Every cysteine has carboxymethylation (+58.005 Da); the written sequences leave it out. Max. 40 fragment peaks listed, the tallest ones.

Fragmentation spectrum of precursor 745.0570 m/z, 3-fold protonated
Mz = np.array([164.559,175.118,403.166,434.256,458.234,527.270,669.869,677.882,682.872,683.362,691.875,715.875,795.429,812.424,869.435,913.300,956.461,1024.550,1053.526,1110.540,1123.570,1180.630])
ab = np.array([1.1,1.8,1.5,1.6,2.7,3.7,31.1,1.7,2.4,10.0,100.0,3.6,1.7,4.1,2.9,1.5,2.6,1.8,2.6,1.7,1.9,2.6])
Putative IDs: {"KGEPGVVGAVGTAGPSGPSGLPGER": "90%"}
Modified residues: none; Share of listed intensity explained: 16%; Source protein: Collagen alpha-2(I) chain (COL1A2, P08123); Precursor neutral mass: 2232.149 Da; Peptide ends: one end was not made by the enzyme
Explained peaks: y1 = 175.118 | y4 = 458.234 | y8 = 812.424 | y9 = 869.435 | y10 = 956.461 | y11 = 1053.526 | y11(2+) = 527.270 | y12 = 1110.540 | b9 = 795.429 | b14 = 1180.630 | b16(2+) = 682.872

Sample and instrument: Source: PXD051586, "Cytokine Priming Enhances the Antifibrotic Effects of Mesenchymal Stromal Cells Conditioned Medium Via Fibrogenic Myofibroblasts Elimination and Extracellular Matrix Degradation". Sample: Homo sapiens. Recorded for this sample: strain: adipose-derived mesenchymal stromal cells; material: conditioned medium; treatment: none (resting); extract: proteins retained on 3 kDa filter. The digesting enzyme was trypsin. The instrument used was Orbitrap Fusion.